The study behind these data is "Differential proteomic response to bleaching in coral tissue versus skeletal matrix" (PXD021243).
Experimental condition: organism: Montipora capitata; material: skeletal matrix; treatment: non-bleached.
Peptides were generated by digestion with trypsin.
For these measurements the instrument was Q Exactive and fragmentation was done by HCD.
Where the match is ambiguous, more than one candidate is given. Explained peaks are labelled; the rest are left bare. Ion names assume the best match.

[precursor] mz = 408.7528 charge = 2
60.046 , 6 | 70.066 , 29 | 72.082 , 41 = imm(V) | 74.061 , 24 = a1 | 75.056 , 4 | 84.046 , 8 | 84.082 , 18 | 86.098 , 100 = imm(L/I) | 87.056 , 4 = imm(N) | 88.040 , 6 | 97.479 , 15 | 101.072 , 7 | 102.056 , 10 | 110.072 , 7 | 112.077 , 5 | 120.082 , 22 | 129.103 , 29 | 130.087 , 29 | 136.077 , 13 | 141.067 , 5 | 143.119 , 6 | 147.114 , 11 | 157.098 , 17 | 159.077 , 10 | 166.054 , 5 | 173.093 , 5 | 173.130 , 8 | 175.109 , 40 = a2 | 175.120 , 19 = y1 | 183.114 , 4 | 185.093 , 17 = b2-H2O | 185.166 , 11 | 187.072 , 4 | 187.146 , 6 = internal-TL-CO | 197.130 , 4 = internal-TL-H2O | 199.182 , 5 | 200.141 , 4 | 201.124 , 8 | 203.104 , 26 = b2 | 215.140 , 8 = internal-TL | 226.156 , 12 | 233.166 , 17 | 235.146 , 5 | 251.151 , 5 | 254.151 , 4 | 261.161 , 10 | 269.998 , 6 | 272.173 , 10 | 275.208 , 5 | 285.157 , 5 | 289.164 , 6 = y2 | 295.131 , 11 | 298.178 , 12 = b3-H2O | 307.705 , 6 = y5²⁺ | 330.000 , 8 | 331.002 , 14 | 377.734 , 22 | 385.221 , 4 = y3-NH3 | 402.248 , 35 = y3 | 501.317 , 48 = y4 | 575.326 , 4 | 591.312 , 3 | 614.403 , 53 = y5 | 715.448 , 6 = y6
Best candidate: TTLVLNR
P(correct): 99%
Modified residues: none; Theoretical neutral mass: 815.4865 Da; Precursor mass error: +5.6 ppm; Explained intensity: 50%; Bonds covered: 6 of 6; Neutral mass: 815.491 Da; Residues whose order the peaks leave open: none